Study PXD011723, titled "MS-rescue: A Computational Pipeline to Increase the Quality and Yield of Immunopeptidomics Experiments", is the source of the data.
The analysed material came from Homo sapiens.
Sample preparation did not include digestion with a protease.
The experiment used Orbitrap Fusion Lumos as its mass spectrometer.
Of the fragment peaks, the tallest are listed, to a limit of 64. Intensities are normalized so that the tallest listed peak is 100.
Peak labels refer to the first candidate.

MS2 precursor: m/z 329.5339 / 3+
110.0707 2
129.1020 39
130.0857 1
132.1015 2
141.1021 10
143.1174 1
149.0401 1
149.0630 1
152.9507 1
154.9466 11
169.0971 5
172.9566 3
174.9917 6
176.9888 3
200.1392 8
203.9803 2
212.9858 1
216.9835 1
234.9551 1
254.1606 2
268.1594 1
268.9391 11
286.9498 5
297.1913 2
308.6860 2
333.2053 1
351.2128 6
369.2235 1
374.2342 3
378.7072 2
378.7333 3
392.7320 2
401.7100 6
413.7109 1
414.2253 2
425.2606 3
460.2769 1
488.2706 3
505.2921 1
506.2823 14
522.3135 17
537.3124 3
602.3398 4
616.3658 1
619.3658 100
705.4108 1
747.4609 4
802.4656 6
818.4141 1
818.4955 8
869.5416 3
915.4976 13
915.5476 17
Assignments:
mz,ion
132.1015,y(1) +L
425.2606,y(3) +RH
522.3135,y(4) +P
619.3658,y(5) +P
747.4609,y(6) +K
374.2342,y(6)++
818.4955,y(7) +A
915.5476,y(8) +P
169.0971,b(2) +AP
505.2921,y(4)-NH3
602.3398,y(5)-NH3
141.1021,a(2)
200.1392,internal AK
254.1606,internal PR
297.1913,internal PAK
351.2128,internal PPR
488.2706,internal PPRH
110.0707,H immonium
Suggested sequence: APAKPPRHL
Match probability: 99%
Monoisotopic mass: 985.5821 Da | Share of listed intensity explained: 56% | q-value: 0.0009 | Measured neutral mass: 985.580 Da | Residues whose order the peaks leave open: R7-H8